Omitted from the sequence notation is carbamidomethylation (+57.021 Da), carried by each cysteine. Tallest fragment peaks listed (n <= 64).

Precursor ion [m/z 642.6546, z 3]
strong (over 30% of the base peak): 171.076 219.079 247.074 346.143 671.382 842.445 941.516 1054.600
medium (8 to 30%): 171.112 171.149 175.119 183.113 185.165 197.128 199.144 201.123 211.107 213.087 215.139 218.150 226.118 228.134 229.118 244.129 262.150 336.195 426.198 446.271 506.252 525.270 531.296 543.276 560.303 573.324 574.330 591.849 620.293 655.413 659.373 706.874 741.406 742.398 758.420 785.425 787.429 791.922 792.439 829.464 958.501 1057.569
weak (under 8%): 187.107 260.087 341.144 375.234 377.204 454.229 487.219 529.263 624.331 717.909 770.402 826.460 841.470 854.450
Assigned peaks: 218.150 (y2), 560.303 (y5), 659.373 (y6), 787.429 (y7), 487.219 (b6), 201.123 (y2-17), 543.276 (y5-17), 770.402 (y7-17)
Matches:
- GASGDVQPDVNVQVNLDAK [very likely, 90%]
PTMs: none
Calculated monoisotopic mass: 1924.9490 Da
Precursor error: -3.7 ppm
Matched intensity: 9%
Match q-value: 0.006
Protein match: Protein-export protein SecB (secB, Q5LLN4)
Location: 37-55
Species: Ruegeria pomeroyi
Neutral mass: 1924.942 Da
Order not fixed by the main ion series: G1-V6, Q7-V12, N15-D17, A18-K19
Another precursor seems to contribute: DMVVADDKLVGNPQALSR (3+), giving 175.119 (y1), 247.074 (b2), 262.150 (y2), 346.143 (b3), 375.234 (y3), 446.271 (y4), 574.330 (y5), 671.382 (y6), 785.425 (y7), 842.445 (y8), 941.516 (y9), 1054.600 (y10)

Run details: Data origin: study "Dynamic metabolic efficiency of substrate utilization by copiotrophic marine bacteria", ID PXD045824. The study's record names Alteromonas macleodii and Ruegeria pomeroyi DSS-3. The proteins had been digested by trypsin. These spectra were measured on Orbitrap Fusion.